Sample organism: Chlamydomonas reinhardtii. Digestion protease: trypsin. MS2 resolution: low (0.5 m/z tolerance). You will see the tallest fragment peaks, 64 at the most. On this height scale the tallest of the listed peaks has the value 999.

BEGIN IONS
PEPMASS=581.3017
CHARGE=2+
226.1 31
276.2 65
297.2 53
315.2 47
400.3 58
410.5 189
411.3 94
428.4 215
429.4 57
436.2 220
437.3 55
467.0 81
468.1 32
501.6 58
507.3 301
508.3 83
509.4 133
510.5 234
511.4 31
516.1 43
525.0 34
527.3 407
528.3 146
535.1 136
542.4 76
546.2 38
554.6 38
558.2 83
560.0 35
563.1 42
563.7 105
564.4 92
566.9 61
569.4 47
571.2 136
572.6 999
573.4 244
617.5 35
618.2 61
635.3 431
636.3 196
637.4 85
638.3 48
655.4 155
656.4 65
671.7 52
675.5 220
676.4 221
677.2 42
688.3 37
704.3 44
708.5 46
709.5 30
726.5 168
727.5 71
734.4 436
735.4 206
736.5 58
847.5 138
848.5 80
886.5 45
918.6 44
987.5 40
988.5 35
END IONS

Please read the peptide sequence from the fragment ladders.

The precursor, m/z 581.3017 with charge state 2+, has neutral mass 1160.589 Da.

For the y series, read from the C-terminus and start from water plus a proton (19.018):
y2 276.2: +257.2 = tentatively A + W, or C(+57.02) + P, or E + K/Q, or R + T, order unknown
y3 436.2: +160.0 = C(+57.02)
y4 507.3: +71.1 = A
y5 635.3: +128.0 = K/Q
y6 734.4: +99.1 = V
y7 847.5: +113.1 = L/I
y8 918.6: +71.1 = A
From the final y ion to the full peptide (MH+): 243.0 = tentatively D + K/Q, or E + N, or G + W, or R + S, order unknown

b ions, from the N-terminus, starting at a proton (1.007):
b ion 315.2: +314.2 = tentatively K/Q + W, order unknown
b ion 428.4: +113.2 = L/I
b ion 527.3: +98.9 = V
b ion 655.4: +128.1 = K/Q
b ion 726.5: +71.1 = A
b ion 886.5: +160.0 = C(+57.02)
b ion 987.5: +101.0 = T
Going from the last b ion to the whole peptide (MH+ minus water): 156.1 = R

Reading, N- to C-terminus: [gap 243.0]ALV(K/Q)AC[+57.0215]TR (unresolved stretches are given as masses). L = Leu or Ile.

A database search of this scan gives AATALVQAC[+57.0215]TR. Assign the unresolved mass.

243.0: AAT, 243.122 by calculation
Total: 1160.597 Da calculated, 1160.589 Da from the precursor.

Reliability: very strong
Fragment matches: y(2) 276.2; y(3) 436.2; y(4) 507.3; y(5) 635.3; y(6) 734.4; y(7) 847.5; y(8) 918.6; y(9)^2 510.5; b(4) 315.2; b(5) 428.4; b(6) 527.3; b(7) 655.4; b(8) 726.5; b(9) 886.5; b(10) 987.5; y(5)-17 618.2; b(3)-18 226.1; b(4)-18 297.2; b(6)-18 509.4; b(8)-18 708.5; a(5) 400.3; precursor-18^2 572.6; b(5) 13C 429.4; y(3) 13C 437.3; y(4) 13C 508.3; b(6) 13C 528.3; y(5) 13C 636.3; b(7) 13C 656.4; b(8) 13C 727.5; y(6) 13C 735.4; y(7) 13C 848.5